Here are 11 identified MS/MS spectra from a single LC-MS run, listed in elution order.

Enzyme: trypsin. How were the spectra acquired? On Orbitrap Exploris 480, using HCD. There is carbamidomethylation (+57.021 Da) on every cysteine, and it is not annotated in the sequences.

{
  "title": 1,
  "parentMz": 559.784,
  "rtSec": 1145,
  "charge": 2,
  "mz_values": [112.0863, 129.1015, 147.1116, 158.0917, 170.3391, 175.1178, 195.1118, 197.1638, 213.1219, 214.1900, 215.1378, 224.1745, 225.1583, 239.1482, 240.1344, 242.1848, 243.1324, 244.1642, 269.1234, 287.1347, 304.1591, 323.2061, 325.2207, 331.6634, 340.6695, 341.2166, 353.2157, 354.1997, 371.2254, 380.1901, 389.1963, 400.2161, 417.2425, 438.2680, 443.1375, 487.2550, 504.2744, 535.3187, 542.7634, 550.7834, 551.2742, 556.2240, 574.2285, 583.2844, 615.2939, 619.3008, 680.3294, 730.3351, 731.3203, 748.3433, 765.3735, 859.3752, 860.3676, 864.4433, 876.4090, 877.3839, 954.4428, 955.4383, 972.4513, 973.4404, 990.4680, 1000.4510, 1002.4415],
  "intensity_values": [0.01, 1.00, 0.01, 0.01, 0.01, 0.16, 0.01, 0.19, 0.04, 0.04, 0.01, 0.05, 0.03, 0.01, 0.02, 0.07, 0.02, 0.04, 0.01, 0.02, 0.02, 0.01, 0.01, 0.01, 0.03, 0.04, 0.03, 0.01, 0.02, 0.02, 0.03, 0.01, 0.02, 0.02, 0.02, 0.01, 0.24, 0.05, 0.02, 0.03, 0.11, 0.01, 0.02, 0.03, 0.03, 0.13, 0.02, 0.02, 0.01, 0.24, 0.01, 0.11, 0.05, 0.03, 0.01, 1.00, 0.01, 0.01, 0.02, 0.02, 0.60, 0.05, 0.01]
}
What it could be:
* KIEEDSLER (99%)
Elemental formula: C46H79N13O19
Bond coverage: 8 of 8
Matched peaks: 112.0863 immonium R-NH3, 158.0917 y1-NH3, 175.1178 y1, 214.1900 a2, 215.1378 internal IE-CO, 224.1745 b2-H2O, 225.1583 b2-NH3, 242.1848 b2, 243.1324 internal IE, 287.1347 y2-NH3, 304.1591 y2, 353.2157 b3-H2O, 354.1997 b3-NH3, 371.2254 b3, 400.2161 y3-NH3, 417.2425 y3, 504.2744 y4, 550.7834 precursor-H2O²⁺, 551.2742 precursor-NH3²⁺, 615.2939 b5, 619.3008 y5, 730.3351 y6-H2O, 731.3203 y6-NH3, 748.3433 y6, 859.3752 y7-H2O, 877.3839 y7, 972.4513 y8-H2O, 973.4404 y8-NH3, 990.4680 y8

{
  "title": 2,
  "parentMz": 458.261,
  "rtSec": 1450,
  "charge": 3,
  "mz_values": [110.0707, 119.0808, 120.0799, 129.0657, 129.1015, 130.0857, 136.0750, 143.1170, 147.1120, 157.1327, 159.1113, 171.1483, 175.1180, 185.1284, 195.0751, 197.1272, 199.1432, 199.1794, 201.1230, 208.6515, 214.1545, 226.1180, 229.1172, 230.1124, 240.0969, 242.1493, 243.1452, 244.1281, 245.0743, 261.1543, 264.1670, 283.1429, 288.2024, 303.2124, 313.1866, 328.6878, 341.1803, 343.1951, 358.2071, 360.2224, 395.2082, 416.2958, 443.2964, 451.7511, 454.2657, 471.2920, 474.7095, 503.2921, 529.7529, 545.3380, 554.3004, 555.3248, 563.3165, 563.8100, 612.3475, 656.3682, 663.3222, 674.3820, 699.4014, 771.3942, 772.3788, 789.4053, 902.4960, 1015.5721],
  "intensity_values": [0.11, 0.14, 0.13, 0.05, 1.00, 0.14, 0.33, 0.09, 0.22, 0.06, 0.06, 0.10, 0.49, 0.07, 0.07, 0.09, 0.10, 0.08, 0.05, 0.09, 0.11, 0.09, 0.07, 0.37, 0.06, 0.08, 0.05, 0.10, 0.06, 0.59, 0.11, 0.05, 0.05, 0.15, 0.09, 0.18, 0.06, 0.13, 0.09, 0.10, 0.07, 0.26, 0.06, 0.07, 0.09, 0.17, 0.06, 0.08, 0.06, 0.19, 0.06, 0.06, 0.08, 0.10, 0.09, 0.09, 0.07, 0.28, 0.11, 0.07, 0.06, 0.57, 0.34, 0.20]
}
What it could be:
* KTQIIDEELKR (99%)
Elemental formula: C59H105N17O20
Bond coverage: 8 of 10
Matched peaks: 175.1180 y1, 201.1230 internal ID-CO, 208.6515 y3²⁺, 214.1545 internal QI-CO, 229.1172 internal ID, 230.1124 internal TQ, 242.1493 internal QI, 245.0743 internal DE, 264.1670 y4-H2O²⁺, 303.2124 y2, 328.6878 y5-H2O²⁺, 341.1803 b3-NH3, 343.1951 internal TQI, 358.2071 b3, 395.2082 y6²⁺, 416.2958 y3, 443.2964 a4, 451.7511 y7²⁺, 454.2657 b4-NH3, 471.2920 b4, 545.3380 y4, 563.3165 y9-H2O²⁺, 563.8100 y9-NH3²⁺, 656.3682 y5-H2O, 674.3820 y5, 699.4014 b6, 771.3942 y6-H2O, 772.3788 y6-NH3, 789.4053 y6, 902.4960 y7, 1015.5721 y8

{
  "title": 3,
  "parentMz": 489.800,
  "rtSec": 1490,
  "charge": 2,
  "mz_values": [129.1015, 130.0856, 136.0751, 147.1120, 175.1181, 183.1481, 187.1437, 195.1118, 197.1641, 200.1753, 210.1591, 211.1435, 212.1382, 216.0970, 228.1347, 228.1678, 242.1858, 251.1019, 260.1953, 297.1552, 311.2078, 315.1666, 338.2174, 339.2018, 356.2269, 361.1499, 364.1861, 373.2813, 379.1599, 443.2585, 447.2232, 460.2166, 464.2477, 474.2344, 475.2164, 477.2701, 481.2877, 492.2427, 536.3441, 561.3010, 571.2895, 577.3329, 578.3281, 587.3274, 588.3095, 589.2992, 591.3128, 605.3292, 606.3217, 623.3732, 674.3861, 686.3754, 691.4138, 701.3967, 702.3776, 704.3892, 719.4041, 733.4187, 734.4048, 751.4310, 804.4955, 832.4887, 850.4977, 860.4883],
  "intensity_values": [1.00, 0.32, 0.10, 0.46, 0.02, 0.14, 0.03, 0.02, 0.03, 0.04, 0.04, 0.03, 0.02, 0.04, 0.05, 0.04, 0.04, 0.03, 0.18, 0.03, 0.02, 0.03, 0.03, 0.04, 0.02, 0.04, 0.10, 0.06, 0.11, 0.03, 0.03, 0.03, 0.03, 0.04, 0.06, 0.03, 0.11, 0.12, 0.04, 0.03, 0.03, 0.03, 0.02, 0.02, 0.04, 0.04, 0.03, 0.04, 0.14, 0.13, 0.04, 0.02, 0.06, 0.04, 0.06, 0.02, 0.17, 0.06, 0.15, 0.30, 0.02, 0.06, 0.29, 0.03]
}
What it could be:
* KVQSYLLK (99%)
Elemental formula: C46H79N11O12
Bond coverage: 7 of 7
Matched peaks: 129.1015 y1-H2O, 130.0856 y1-NH3, 136.0751 immonium Y, 147.1120 y1, 200.1753 a2, 210.1591 b2-H2O, 211.1435 b2-NH3, 216.0970 internal QS, 228.1347 internal VQ, 228.1678 b2, 242.1858 y2-H2O, 251.1019 internal SY, 260.1953 y2, 297.1552 internal VQS-H2O, 315.1666 internal VQS, 338.2174 b3-H2O, 339.2018 b3-NH3, 356.2269 b3, 361.1499 internal QSY-H2O, 364.1861 internal SYL, 373.2813 y3, 379.1599 internal QSY, 443.2585 b4, 477.2701 internal SYLL, 481.2877 precursor-NH3²⁺, 492.2427 internal QSYL, 536.3441 y4, 578.3281 a5, 588.3095 b5-H2O, 589.2992 b5-NH3, 606.3217 b5, 623.3732 y5, 691.4138 a6, 701.3967 b6-H2O, 702.3776 b6-NH3, 719.4041 b6, 733.4187 y6-H2O, 734.4048 y6-NH3, 751.4310 y6, 804.4955 a7, 832.4887 b7, 850.4977 y7

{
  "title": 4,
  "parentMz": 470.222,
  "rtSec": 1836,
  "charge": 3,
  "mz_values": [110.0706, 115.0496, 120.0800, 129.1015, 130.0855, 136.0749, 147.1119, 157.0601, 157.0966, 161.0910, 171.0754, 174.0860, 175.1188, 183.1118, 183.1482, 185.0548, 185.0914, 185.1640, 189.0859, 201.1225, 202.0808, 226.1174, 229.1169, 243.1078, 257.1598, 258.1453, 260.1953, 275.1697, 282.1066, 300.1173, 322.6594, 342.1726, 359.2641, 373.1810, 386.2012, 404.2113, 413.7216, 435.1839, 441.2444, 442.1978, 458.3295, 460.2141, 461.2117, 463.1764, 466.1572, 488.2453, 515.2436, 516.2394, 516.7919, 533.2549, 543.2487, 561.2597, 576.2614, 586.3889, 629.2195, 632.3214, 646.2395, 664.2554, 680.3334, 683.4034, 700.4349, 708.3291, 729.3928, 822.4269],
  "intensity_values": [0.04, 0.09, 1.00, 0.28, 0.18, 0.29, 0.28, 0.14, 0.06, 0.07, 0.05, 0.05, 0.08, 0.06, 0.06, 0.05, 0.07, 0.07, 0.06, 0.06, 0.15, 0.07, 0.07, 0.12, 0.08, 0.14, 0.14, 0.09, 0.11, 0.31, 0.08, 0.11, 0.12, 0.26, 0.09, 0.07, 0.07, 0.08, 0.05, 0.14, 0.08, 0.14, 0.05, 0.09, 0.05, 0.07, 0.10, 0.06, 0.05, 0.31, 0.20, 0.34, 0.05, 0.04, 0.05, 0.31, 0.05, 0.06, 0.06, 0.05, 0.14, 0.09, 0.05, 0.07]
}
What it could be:
* SNPSDYLVEEQK (99%)
Elemental formula: C60H93N15O24
Bond coverage: 7 of 11
Matched peaks: 129.1015 y1-H2O, 130.0855 y1-NH3, 136.0749 immonium Y, 147.1119 y1, 174.0860 a2, 185.0548 b2-NH3, 202.0808 b2, 257.1598 y2-H2O, 258.1453 y2-NH3, 275.1697 y2, 282.1066 b3-NH3, 300.1173 internal PSD, 386.2012 y3-H2O, 404.2113 y3, 463.1764 internal PSDY, 515.2436 y4-H2O, 533.2549 y4, 576.2614 internal PSDYL, 632.3214 y5, 646.2395 b6-H2O, 664.2554 b6

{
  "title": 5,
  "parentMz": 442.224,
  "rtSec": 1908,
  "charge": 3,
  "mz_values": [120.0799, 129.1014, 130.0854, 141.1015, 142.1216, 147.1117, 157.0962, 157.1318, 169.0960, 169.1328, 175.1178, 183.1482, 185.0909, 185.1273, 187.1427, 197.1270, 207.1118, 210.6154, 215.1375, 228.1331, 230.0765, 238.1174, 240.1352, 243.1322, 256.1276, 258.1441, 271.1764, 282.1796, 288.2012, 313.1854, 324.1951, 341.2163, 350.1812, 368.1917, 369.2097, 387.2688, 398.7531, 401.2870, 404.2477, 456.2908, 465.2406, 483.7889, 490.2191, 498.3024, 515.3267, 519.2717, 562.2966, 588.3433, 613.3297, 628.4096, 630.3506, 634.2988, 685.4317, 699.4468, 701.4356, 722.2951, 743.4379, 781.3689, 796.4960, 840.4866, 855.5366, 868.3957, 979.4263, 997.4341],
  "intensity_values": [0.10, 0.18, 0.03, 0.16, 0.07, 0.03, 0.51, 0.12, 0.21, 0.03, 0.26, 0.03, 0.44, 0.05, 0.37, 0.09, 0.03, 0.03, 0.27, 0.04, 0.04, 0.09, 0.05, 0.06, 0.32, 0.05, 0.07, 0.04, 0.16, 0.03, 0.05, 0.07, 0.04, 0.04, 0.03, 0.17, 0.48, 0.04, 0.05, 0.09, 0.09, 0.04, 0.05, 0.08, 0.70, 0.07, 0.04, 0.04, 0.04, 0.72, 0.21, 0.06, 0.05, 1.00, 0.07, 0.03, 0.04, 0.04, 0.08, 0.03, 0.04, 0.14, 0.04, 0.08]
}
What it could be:
* LTLESFDDKEK (99%)
Elemental formula: C58H93N13O22
Bond coverage: 8 of 10
Matched peaks: 120.0799 immonium F, 129.1014 y1-H2O, 130.0854 y1-NH3, 147.1117 y1, 187.1427 a2, 197.1270 b2-H2O, 215.1375 b2, 258.1441 y2-H2O, 404.2477 y3, 490.2191 y8-H2O²⁺, 519.2717 y4, 634.2988 y5, 781.3689 y6, 868.3957 y7, 979.4263 y8-H2O, 997.4341 y8
Apparently also in the isolation window: SPALQVLR, 2+, precursor 442.27. Ions: 175.1178 y1, 185.0909 b2, 256.1276 b3, 288.2012 y2, 369.2097 b4, 387.2688 y3, 515.3267 y4, 628.4096 y5, 699.4468 y6, 796.4960 y7

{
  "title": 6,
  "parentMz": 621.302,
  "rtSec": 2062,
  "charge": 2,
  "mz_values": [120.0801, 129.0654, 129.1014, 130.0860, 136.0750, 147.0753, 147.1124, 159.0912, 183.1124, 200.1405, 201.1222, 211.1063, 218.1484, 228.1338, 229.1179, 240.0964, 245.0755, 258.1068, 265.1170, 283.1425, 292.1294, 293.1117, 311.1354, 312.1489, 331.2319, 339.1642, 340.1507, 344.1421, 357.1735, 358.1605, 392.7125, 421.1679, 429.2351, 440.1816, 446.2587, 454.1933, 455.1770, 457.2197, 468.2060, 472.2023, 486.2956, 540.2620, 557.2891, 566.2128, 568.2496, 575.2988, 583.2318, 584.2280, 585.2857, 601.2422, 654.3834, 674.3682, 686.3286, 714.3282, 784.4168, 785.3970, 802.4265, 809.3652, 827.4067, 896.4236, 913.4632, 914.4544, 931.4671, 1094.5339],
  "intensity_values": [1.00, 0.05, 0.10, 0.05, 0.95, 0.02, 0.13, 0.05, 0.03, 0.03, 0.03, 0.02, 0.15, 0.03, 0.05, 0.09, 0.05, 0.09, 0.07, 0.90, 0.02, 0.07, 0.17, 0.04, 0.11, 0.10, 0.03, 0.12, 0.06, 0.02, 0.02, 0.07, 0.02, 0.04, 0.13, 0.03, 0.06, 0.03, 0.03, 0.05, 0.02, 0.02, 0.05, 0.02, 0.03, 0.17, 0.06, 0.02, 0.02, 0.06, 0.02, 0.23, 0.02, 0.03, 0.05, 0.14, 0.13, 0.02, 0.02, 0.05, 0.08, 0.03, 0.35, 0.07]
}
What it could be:
* FYEQVEDIAK (99%)
Elemental formula: C57H84N12O19
Bond coverage: 9 of 9
Matched peaks: 120.0801 immonium F, 129.1014 y1-H2O, 130.0860 y1-NH3, 136.0750 immonium Y, 147.1124 y1, 201.1222 y2-NH3, 211.1063 internal VE-H2O, 218.1484 y2, 228.1338 internal QV, 229.1179 internal VE, 240.0964 internal EQ-H2O, 245.0755 internal ED, 258.1068 internal EQ, 265.1170 internal YE-CO, 283.1425 a2, 293.1117 internal YE, 311.1354 b2, 331.2319 y3, 339.1642 internal EQV-H2O, 340.1507 internal EDI-H2O, 344.1421 internal VED, 357.1735 internal EQV, 358.1605 internal EDI, 392.7125 y7-H2O²⁺, 421.1679 internal YEQ, 429.2351 y4-NH3, 440.1816 b3, 446.2587 y4, 472.2023 internal QVED, 557.2891 y5-H2O, 575.2988 y5, 674.3682 y6, 784.4168 y7-H2O, 785.3970 y7-NH3, 802.4265 y7, 913.4632 y8-H2O, 931.4671 y8, 1094.5339 y9

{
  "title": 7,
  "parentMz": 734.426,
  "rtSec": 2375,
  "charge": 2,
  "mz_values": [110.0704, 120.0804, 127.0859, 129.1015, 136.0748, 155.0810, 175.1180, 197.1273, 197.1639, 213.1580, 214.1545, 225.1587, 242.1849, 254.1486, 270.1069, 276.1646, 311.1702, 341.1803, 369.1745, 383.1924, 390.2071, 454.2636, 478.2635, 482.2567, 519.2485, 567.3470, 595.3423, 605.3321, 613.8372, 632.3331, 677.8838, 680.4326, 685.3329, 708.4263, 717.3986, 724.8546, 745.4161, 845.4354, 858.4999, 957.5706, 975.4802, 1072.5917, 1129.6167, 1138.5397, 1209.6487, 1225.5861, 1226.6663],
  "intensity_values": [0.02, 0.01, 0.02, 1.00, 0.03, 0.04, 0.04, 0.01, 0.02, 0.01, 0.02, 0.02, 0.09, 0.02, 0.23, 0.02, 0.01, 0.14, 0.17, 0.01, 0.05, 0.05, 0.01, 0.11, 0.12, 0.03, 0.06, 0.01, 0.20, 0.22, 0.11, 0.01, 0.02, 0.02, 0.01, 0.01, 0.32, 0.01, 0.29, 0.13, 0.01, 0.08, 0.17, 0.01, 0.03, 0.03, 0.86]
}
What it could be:
* LKPGDVLLIENTR (99%)
Elemental formula: C65H114N18O20
Bond coverage: 12 of 12
Matched peaks: 127.0859 internal PG-CO, 155.0810 internal PG, 175.1180 y1, 213.1580 internal VL, 225.1587 b2-NH3, 242.1849 b2, 270.1069 internal PGD, 276.1646 y2, 369.1745 internal PGDV, 390.2071 y3, 482.2567 internal PGDVL, 519.2485 y4, 595.3423 internal PGDVLL, 613.8372 y11²⁺, 632.3331 y5, 677.8838 y12²⁺, 745.4161 y6, 858.4999 y7, 957.5706 y8, 1072.5917 y9, 1129.6167 y10, 1209.6487 y11-NH3, 1226.6663 y11

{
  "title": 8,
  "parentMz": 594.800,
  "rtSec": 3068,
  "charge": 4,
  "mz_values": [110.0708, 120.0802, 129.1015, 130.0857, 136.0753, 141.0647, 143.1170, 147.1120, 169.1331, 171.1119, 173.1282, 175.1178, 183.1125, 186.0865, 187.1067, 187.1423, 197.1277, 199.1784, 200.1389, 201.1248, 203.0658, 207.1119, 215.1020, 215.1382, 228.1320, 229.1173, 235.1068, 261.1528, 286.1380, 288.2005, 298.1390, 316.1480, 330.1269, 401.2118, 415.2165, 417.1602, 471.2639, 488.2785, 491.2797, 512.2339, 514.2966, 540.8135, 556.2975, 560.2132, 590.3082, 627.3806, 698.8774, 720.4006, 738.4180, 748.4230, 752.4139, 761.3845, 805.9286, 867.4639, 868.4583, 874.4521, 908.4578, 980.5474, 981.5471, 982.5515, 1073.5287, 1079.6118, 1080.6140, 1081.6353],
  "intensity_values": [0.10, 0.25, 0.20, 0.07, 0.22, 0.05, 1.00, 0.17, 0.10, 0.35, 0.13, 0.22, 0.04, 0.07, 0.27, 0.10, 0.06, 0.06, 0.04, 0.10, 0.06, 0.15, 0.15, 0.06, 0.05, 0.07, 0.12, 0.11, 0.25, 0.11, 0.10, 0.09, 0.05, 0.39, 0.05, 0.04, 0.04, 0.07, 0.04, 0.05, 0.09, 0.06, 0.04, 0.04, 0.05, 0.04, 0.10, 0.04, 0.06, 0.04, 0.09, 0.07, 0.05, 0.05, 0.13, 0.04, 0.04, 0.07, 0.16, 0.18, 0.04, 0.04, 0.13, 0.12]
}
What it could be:
* LTQIDSYAIANISDEDLIPER (90%)
Elemental formula: C103H166N26O38
Bond coverage: 5 of 20
Matched peaks: 136.0753 immonium Y, 175.1178 y1, 187.1423 a2, 197.1277 b2-H2O, 215.1382 b2, 401.2118 y3, 514.2966 y4, 627.3806 y5
Apparently also in the isolation window: GLDVDSLVIEHIQVNK, 3+, precursor 593.66. Ions: 147.1120 y1, 171.1119 b2, 261.1528 y2, 286.1380 b3, 488.2785 y4, 738.4180 y6, 867.4639 y7, 980.5474 y8, 1079.6118 y9

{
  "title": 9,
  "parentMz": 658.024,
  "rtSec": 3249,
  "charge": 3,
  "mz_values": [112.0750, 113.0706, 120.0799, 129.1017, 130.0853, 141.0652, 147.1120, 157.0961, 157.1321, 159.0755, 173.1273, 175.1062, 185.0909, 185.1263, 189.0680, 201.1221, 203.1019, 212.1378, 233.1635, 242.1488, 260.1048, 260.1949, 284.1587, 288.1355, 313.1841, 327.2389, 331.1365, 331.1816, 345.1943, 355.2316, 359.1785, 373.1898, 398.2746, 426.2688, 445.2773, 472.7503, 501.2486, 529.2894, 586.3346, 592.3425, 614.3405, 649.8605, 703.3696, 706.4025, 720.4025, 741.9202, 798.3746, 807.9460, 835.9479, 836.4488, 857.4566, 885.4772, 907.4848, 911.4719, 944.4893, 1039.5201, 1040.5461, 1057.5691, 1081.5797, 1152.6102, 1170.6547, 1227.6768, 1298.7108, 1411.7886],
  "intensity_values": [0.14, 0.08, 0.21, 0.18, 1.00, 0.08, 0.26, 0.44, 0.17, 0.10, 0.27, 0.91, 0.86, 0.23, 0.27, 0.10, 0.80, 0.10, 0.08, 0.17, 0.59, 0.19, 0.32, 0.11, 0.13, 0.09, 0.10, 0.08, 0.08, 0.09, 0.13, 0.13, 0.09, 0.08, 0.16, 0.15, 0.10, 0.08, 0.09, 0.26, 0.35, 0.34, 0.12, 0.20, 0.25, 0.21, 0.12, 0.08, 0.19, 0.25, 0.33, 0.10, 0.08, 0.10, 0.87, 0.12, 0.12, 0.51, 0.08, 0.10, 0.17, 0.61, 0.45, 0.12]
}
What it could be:
* TTVGMALAGLISHQFGQIK (99%)
Elemental formula: C88H146N24O25S
Bond coverage: 15 of 18
Matched peaks: 120.0799 immonium F, 129.1017 y1-H2O, 130.0853 y1-NH3, 147.1120 y1, 157.0961 internal VG, 157.1321 internal AL-CO, 173.1273 internal TV-CO, 175.1062 a2, 185.0909 b2-H2O, 185.1263 internal AL, 189.0680 internal GM, 201.1221 internal TV, 203.1019 b2, 242.1488 internal QI, 260.1048 internal GMA, 260.1949 y2, 284.1587 b3-H2O, 288.1355 internal VGM, 313.1841 internal ALAG, 355.2316 internal LAGL, 373.1898 internal GMAL, 445.2773 y4, 472.7503 y8²⁺, 529.2894 y9²⁺, 592.3425 y5, 614.3405 y11²⁺, 649.8605 y12²⁺, 703.3696 y6-NH3, 706.4025 y13²⁺, 720.4025 y6, 741.9202 y14²⁺, 835.9479 y16²⁺, 836.4488 y16²⁺ M+1, 857.4566 y7, 885.4772 y17²⁺, 944.4893 y8, 1040.5461 y9-NH3, 1057.5691 y9, 1170.6547 y10, 1227.6768 y11, 1298.7108 y12, 1411.7886 y13

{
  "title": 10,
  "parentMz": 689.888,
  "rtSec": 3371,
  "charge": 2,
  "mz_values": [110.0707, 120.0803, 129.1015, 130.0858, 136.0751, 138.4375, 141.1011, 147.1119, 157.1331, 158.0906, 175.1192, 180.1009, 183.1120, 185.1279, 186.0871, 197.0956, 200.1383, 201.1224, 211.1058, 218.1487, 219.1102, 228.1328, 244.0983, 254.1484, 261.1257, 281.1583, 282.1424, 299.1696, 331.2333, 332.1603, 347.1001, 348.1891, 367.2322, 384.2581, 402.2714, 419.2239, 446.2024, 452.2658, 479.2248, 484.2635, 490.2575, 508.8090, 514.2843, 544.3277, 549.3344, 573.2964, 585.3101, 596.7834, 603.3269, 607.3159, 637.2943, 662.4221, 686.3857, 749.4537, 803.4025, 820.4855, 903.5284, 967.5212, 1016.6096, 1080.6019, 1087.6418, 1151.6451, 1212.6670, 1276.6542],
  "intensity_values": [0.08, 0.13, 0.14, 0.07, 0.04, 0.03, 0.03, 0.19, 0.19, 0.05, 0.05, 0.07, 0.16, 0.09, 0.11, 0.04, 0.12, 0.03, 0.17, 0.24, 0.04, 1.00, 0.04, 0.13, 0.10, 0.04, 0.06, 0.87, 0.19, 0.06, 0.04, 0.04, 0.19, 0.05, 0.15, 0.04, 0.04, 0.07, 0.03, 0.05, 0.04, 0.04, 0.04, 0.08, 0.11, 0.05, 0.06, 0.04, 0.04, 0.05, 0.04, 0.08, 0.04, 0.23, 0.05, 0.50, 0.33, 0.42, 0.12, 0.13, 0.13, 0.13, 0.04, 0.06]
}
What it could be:
* LNALM(+15.99)ASLFALAK (99%)
Elemental formula: C63H107N15O17S
Bond coverage: 11 of 12
Matched peaks: 120.0803 immonium F, 129.1015 y1-H2O, 130.0858 y1-NH3, 147.1119 y1, 157.1331 internal AL-CO, 158.0906 internal NA-CO, 185.1279 internal AL, 186.0871 internal NA, 200.1383 a2, 201.1224 y2-NH3, 211.1058 b2-NH3, 218.1487 y2, 219.1102 internal FA, 228.1328 b2, 261.1257 internal LM(+15.99), 281.1583 b3-H2O, 282.1424 b3-NH3, 299.1696 b3, 331.2333 y3, 332.1603 internal ALM(+15.99), 348.1891 internal SLF, 384.2581 y4-H2O, 402.2714 y4, 419.2239 internal ASLF, 446.2024 internal NALM(+15.99), 452.2658 y9-CH4SO²⁺, 484.2635 y9²⁺, 549.3344 y5, 662.4221 y6, 749.4537 y7, 820.4855 y8, 903.5284 y9-CH4SO, 967.5212 y9, 1016.6096 y10-CH4SO, 1080.6019 y10, 1087.6418 y11-CH4SO, 1151.6451 y11

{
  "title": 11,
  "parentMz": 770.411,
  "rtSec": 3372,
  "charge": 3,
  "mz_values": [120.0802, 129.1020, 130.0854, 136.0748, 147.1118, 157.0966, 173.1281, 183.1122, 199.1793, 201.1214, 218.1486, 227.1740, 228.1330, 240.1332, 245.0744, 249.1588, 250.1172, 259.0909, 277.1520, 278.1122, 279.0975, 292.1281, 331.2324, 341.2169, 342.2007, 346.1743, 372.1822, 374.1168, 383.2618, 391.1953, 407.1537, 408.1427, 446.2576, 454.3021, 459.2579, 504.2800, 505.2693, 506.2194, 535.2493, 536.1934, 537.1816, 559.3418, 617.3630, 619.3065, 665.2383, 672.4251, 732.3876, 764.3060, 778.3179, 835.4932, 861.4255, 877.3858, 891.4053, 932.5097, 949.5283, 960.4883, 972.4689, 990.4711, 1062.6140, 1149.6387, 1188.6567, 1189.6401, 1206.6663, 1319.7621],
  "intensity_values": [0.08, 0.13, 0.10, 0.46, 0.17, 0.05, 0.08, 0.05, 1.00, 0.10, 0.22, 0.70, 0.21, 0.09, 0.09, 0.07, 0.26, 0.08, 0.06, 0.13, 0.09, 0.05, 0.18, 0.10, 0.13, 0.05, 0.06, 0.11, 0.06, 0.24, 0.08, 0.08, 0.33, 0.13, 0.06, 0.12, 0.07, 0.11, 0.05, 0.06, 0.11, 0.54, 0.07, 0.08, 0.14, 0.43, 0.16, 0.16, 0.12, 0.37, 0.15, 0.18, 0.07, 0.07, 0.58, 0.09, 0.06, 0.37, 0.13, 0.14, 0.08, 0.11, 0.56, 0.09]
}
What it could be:
* IIVGAYDEEIGSLNYILDLAK (99%)
Elemental formula: C106H169N23O34
Bond coverage: 18 of 20
Matched peaks: 129.1020 y1-H2O, 130.0854 y1-NH3, 136.0748 immonium Y, 147.1118 y1, 157.0966 internal VG, 199.1793 a2, 201.1214 y2-NH3, 218.1486 y2, 227.1740 b2, 228.1330 internal LN, 245.0744 internal DE, 249.1588 internal YI-CO, 250.1172 internal NY-CO, 259.0909 internal EE, 277.1520 internal YI, 278.1122 internal NY, 279.0975 internal YD, 292.1281 internal GAY, 331.2324 y3, 341.2169 internal IVGA, 342.2007 internal ILD, 374.1168 internal DEE, 383.2618 b4, 391.1953 internal LNY, 407.1537 internal GAYD, 446.2576 y4, 454.3021 b5, 504.2800 internal LNYI, 537.1816 internal YDEE, 559.3418 y5, 617.3630 b6, 672.4251 y6, 732.3876 b7, 835.4932 y7, 861.4255 b8, 932.5097 y8-NH3, 949.5283 y8, 972.4689 b9-H2O, 990.4711 b9, 1062.6140 y9, 1149.6387 y10, 1188.6567 y11-H2O, 1189.6401 y11-NH3, 1206.6663 y11